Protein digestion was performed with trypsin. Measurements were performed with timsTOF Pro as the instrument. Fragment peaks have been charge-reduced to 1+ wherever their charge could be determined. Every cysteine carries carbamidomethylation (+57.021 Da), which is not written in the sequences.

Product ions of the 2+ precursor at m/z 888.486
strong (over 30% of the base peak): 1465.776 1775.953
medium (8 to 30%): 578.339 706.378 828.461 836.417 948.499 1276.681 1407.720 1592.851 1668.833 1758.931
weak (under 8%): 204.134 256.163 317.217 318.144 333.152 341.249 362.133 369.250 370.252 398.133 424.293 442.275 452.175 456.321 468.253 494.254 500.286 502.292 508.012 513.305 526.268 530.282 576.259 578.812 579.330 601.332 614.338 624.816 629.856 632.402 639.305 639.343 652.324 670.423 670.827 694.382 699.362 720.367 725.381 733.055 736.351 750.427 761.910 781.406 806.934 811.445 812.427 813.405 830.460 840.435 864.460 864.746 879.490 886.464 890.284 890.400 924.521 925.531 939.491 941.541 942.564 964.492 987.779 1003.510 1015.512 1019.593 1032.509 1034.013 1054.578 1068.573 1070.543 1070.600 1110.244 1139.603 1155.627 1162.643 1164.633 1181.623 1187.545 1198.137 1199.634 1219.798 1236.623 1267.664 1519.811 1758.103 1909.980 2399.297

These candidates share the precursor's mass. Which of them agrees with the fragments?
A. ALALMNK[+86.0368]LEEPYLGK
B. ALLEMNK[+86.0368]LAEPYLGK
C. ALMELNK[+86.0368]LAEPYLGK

A

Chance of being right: 90%
Ions assigned: y2 = 204.134, b3 = 256.163, y3 = 317.217, b4 = 369.250, b5 = 500.286, b6 = 614.338, y6 = 706.378, b7-NH3 = 811.445, b7 = 828.461, parent-H2O²⁺ = 879.490, b8-NH3 = 924.521, b8-NH3 M+1 = 925.531, b8 = 941.541, y8 = 948.499, b9 = 1070.600, y9 = 1162.643, b10-H2O = 1181.623, b10 = 1199.634, y10 = 1276.681, y11 = 1407.720, parent = 1775.953